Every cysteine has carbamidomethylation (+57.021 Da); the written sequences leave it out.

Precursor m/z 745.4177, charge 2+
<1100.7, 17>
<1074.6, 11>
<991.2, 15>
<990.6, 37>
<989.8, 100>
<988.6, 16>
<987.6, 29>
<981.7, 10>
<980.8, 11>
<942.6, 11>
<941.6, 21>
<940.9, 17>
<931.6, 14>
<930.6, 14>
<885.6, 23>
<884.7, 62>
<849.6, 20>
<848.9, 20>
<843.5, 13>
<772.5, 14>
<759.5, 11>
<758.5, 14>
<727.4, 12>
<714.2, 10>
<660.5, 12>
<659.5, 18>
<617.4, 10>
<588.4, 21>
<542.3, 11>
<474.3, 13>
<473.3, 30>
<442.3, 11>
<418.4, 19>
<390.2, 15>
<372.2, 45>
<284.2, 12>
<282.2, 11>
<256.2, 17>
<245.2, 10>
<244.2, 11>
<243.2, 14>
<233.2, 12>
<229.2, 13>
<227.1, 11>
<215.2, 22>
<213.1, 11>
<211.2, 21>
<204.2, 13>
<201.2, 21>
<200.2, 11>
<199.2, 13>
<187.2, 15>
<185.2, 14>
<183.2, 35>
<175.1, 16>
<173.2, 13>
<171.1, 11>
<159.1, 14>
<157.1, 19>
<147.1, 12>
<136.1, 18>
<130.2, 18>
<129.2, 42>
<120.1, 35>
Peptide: ELM[Oxidation]LGSALAAVTLGK
P(correct): 0.99
Calculated mass: 1488.8222 Da; Explained intensity: 29%; Bonds covered: 11 of 14; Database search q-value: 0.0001; Protein match: Deleted in malignant brain tumors 1 protein-like (A0A913WPJ0); Protein positions: 166-180; Organism: Exaiptasia diaphana; Measured neutral mass: 1488.821 Da; Residues the ladder does not order: E1-L2, A10-V11, T12-L13
Assignments:
147.1 y1
204.2 y2
418.4 y4
588.4 y6
659.5 y7
772.5 y8
843.5 y9
930.6 y10
987.6 y11
1100.7 y12
243.2 b2
390.2 b3
129.2 y1-H2O
187.2 y2-NH3
372.2 b3-H2O
542.3 b5-H2O
215.2 a2
988.6 y11 isotope

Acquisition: Sample organism: Exaiptasia diaphana. The sample: material: host tissue fraction (symbionts removed). Cleavage enzyme: trypsin. The instrument in this experiment was Orbitrap Fusion Lumos; ions were fragmented by HCD. MS2 resolution: low (0.5 m/z tolerance).